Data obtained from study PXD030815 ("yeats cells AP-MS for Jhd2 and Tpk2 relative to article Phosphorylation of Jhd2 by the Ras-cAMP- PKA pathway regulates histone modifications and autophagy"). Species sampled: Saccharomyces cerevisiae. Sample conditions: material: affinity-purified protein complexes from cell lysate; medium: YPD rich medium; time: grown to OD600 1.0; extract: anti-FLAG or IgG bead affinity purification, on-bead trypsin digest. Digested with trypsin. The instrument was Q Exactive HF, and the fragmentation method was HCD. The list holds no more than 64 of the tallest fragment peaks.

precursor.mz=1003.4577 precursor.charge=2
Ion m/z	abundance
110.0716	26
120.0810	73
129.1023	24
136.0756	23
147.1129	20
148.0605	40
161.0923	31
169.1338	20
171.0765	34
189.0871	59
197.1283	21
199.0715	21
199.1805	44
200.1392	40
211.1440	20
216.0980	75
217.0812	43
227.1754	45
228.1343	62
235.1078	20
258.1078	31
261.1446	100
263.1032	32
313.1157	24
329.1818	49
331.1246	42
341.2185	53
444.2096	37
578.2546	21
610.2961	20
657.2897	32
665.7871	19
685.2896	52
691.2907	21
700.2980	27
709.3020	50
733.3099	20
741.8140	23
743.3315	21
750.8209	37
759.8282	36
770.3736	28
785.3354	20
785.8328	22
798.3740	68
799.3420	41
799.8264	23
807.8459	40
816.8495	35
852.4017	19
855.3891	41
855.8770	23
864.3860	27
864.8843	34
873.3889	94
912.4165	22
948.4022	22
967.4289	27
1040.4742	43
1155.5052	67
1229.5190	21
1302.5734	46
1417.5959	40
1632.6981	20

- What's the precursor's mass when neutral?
  2004.901 Da, i.e. (m/z − 1.00728) × 2.

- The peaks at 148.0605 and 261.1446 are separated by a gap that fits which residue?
  Subtraction gives 113.0841, which matches the residue mass of leucine or isoleucine (L/I) (113.0841).

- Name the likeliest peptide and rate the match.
  STSGNTHLGGQDFDTNLLE, 99%

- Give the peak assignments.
  H immonium 110.0716
F immonium 120.0810
y1 148.0605
a2 161.0923
b2-H2O 171.0765
b2 189.0871
internal DT-H2O 199.0715
internal LL-CO 199.1805
internal NL-CO 200.1392
internal NT 216.0980
internal DT 217.0812
internal LL 227.1754
internal NL 228.1343
internal DF-CO 235.1078
b3-H2O 258.1078
y2 261.1446
internal DF 263.1032
internal DTN-H2O 313.1157
internal TNL 329.1818
internal DTN 331.1246
internal NLL 341.2185
internal DTNL 444.2096
b12^2 578.2546
b7 685.2896
b14-H2O^2 700.2980
b14^2 709.3020
b15-H2O^2 750.8209
b15^2 759.8282
a8 770.3736
b8 798.3740
b16-H2O^2 807.8459
b16^2 816.8495
b9 855.3891
b17-H2O^2 864.3860
b17-NH3^2 864.8843
b17^2 873.3889
b10 912.4165
b11 1040.4742
b12 1155.5052
b13 1302.5734
b14 1417.5959
b16 1632.6981

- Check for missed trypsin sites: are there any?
  None.

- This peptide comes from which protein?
  Ribosome-associated molecular chaperone SSB2 (SSB2, P40150), residues 224 to 242; the same sequence is also encoded elsewhere (other genes: 1).

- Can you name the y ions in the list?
  y1 and y2.

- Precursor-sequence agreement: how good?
  The m/z calculates to 1003.4585, so the error is -0.8 ppm.